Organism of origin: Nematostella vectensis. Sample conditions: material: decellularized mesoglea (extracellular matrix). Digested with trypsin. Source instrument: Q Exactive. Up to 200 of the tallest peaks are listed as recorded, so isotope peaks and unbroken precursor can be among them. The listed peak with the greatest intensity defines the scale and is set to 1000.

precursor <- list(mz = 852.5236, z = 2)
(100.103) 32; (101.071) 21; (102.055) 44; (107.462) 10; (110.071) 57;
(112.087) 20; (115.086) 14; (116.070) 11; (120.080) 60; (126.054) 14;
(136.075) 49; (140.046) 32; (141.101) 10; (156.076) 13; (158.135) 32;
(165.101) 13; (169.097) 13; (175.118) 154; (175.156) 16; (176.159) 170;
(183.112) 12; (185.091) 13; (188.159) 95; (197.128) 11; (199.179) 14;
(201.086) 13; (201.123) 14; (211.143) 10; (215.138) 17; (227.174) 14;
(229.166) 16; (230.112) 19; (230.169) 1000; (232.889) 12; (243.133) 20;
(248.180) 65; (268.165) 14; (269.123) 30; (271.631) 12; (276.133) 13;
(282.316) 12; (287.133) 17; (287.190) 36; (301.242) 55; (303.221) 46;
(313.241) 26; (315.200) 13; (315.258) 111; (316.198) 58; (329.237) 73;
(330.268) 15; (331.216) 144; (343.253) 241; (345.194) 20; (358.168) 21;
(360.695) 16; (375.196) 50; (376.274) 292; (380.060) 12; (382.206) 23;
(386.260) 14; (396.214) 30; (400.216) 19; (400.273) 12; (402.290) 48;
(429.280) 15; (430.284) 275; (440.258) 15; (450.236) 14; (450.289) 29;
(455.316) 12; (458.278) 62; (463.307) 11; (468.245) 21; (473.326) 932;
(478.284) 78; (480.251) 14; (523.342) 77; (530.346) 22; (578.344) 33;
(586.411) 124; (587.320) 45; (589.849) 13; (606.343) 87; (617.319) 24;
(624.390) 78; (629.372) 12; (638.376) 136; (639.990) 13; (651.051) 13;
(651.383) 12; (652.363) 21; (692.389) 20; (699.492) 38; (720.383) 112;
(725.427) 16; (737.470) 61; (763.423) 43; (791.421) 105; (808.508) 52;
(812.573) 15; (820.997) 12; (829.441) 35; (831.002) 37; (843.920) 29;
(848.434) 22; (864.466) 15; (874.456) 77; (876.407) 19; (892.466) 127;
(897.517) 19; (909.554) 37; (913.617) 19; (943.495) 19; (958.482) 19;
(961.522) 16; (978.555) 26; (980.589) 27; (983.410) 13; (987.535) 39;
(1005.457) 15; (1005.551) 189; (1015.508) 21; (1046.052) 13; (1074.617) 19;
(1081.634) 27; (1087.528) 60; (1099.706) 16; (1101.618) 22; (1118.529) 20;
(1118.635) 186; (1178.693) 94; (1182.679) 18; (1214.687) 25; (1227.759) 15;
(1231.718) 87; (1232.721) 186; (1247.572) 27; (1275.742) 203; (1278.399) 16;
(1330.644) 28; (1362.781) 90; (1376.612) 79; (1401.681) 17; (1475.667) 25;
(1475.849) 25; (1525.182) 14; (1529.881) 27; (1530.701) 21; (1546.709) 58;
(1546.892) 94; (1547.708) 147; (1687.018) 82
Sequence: (+229.16)-TFQNATLIIPK(+229.16)
Probability correct: 99%
Molecular formula: C74[13C]8H136N16[15N]2O20
Calculated mass: 1703.0387 Da
Matched intensity: 46%
Bonds covered: 10 of 10
Protein: phosphatidylinositol-3,5-bisphosphate 3-phosphatase (NEMVEDRAFT_v1g235730, A7SNP0)
Protein positions: 77-87
Species: Nematostella vectensis
Neutral mass: 1703.033 Da
Peak assignments: {"101.071": "Q immonium", "120.080": "F immonium", "230.169": "tag ion", "269.123": "int. NAT-H2O", "287.133": "int. NAT", "303.221": "a1", "331.216": "b1", "376.274": "y1", "400.216": "int. NATL", "450.289": "a2", "455.316": "y2-H2O", "473.326": "y2", "478.284": "b2", "578.344": "a3", "586.411": "y3", "606.343": "b3", "692.389": "a4", "699.492": "y4", "720.383": "b4", "763.423": "a5", "791.421": "b5", "812.573": "y5", "874.456": "b6-H2O", "892.466": "b6", "913.617": "y6", "987.535": "b7-H2O", "1005.551": "b7", "1101.618": "b8-NH3", "1118.635": "b8", "1214.687": "b9-NH3", "1231.718": "b9"}